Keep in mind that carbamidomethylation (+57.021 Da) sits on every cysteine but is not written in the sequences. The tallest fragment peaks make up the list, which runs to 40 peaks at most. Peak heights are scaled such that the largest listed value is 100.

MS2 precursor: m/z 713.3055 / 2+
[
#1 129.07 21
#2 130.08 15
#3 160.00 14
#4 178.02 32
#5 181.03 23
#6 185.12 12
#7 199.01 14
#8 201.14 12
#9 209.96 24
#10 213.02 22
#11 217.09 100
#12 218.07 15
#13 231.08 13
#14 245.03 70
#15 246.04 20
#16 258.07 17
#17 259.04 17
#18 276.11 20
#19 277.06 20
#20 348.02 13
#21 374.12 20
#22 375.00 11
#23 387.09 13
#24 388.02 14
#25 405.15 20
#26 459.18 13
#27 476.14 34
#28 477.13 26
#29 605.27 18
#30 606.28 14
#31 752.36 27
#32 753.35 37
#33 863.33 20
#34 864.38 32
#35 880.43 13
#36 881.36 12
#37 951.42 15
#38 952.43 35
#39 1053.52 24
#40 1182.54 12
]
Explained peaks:
- y1-H2O, 129.07
- a2, 217.09
- b2, 245.03
- y2-H2O, 258.07
- y2, 276.11
- b3, 374.12
- y3-H2O, 387.09
- y3, 405.15
- y4-NH3, 459.18
- y4, 476.14
- y5, 605.27
- y6, 752.36
- y7-NH3, 863.33
- y7, 880.43
- y8, 951.42
Peptide call: DEETAQFEAEEK
Estimated confidence: high, 99%
Modifications: none
Calculated mass: 1424.5943 Da
Mass error: +1.5 ppm
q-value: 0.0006
Precursor neutral mass: 1424.596 Da
Stretches of unproven order: D1-E2, E11-K12

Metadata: Peptides were generated by digestion with trypsin. The technique used to fragment the peptides was HCD. Fragments were measured at unit resolution, so match them within 0.5 m/z.